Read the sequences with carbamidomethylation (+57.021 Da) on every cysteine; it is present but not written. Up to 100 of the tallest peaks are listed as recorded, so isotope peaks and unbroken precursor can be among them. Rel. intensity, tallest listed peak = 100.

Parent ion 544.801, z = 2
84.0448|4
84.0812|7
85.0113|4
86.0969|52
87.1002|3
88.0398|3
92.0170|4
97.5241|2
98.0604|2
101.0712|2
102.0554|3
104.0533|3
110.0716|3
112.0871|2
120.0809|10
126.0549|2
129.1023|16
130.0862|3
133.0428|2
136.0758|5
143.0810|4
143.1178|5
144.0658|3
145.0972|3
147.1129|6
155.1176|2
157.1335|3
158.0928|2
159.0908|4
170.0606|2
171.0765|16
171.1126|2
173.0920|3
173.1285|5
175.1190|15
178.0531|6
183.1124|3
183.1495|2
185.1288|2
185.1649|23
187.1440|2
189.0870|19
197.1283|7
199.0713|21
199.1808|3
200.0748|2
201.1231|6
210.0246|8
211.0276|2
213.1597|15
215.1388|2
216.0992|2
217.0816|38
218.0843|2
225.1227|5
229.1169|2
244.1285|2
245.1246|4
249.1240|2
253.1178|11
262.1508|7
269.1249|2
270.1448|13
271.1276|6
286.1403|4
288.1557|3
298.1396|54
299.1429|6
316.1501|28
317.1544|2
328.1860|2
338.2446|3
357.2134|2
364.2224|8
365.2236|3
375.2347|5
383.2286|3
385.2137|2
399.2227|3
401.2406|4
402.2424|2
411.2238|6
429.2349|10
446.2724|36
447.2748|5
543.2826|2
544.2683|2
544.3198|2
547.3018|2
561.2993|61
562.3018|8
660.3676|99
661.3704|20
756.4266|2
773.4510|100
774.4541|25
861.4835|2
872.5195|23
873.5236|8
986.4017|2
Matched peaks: 175.1190 is y1 +R, 561.2993 is y5, 660.3676 is y6 +V, 773.4510 is y7 +I, 872.5195 is y8 +V, 217.0816 is b2 +ES, 316.1501 is b3 +V, 429.2349 is b4 +I, 158.0928 is y1-NH3, 756.4266 is y7-NH3, 199.0713 is b2-H2O, 298.1396 is b3-H2O, 411.2238 is b4-H2O, 102.0554 is a1, 189.0870 is a2, 288.1557 is a3, 401.2406 is a4, 143.1178 is int GI-CO, 171.1126 is int GI, 185.1649 is int VI-CO, 213.1597 is int VI, 84.0448 is imm E-H2O, 86.0969 is imm L/I, 112.0871 is imm R-NH3, 87.1002 is imm L/I isotope, 200.0748 is b2-H2O isotope, 218.0843 is b2 isotope, 299.1429 is b3-H2O isotope, 317.1544 is b3 isotope, 402.2424 is a4 isotope, 562.3018 is y5 isotope, 661.3704 is y6 isotope, 774.4541 is y7 isotope, 873.5236 is y8 isotope
Best candidate: ESVIVSEGIR (prob. 75%)

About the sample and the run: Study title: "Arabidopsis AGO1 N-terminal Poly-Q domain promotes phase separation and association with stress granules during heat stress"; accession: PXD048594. Sample from Arabidopsis thaliana. Experimental condition: material: seedlings, GFP immunoprecipitate. Proteins were cut into peptides with trypsin. What were the spectra measured on? Q Exactive Plus.